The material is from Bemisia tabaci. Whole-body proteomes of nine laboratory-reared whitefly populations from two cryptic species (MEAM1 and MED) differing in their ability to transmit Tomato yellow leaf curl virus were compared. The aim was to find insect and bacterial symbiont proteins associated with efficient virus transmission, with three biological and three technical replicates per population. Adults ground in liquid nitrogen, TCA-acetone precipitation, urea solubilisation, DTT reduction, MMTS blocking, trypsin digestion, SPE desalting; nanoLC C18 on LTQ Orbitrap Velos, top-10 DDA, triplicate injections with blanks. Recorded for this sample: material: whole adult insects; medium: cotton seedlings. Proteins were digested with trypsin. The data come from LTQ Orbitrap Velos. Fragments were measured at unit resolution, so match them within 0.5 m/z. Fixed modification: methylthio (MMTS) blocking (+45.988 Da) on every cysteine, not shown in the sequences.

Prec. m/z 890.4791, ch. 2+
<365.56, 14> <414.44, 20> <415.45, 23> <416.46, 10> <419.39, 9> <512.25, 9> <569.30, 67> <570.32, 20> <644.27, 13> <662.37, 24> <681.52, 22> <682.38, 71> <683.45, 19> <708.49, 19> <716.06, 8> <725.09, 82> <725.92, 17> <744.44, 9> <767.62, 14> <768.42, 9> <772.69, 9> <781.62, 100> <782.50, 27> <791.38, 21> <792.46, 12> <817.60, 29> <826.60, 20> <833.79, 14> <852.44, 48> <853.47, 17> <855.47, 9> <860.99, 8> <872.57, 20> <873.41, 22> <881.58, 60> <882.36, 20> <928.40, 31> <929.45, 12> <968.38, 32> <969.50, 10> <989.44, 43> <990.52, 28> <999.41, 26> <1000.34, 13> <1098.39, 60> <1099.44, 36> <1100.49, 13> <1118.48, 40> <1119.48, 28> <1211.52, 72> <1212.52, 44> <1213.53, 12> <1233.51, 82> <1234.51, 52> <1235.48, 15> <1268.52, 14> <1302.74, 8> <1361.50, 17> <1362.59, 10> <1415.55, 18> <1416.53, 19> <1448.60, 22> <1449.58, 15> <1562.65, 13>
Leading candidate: AFISKDEHAVIGFFAK (confidence 0.99)
Elemental formula: C85H126N20O22 | Monoisotopic mass: 1778.9356 Da | Cleavages seen: 12 of 15 | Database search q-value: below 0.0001 | From protein: Protein disulfide-isomerase (BEMITA_LOCUS10188, A0A9P0F4F9) | Residues: 143-158 | Organism: Bemisia tabaci | Observed mass: 1778.944 Da | Residues whose order the peaks leave open: A1-I3, A15-K16
Fragment matches: 419.39 [b4]; 512.25 [y4]; 569.30 [y5]; 570.32 [y5 iso1]; 644.27 [b6-H2O]; 662.37 [b6]; 681.52 [y12^2]; 682.38 [y6]; 683.45 [y6 iso1]; 708.49 [b13^2]; 725.09 [y13^2]; 781.62 [y14^2 or y7]; 791.38 [b7]; 792.46 [b7 iso1]; 852.44 [y8]; 853.47 [y8 iso1]; 881.58 [parent-H2O^2]; 928.40 [b8]; 929.45 [b8 iso1]; 989.44 [y9]; 990.52 [y9 iso1]; 999.41 [b9]; 1000.34 [b9 iso1]; 1098.39 [b10]; 1099.44 [b10 iso1]; 1118.48 [y10]; 1119.48 [y10 iso1]; 1211.52 [b11]; 1212.52 [b11 iso1]; 1233.51 [y11]; 1234.51 [y11 iso1]; 1268.52 [b12]; 1361.50 [y12]; 1362.59 [y12 iso1]; 1415.55 [b13]; 1416.53 [b13 iso1]; 1448.60 [y13]; 1449.58 [y13 iso1]; 1562.65 [b14]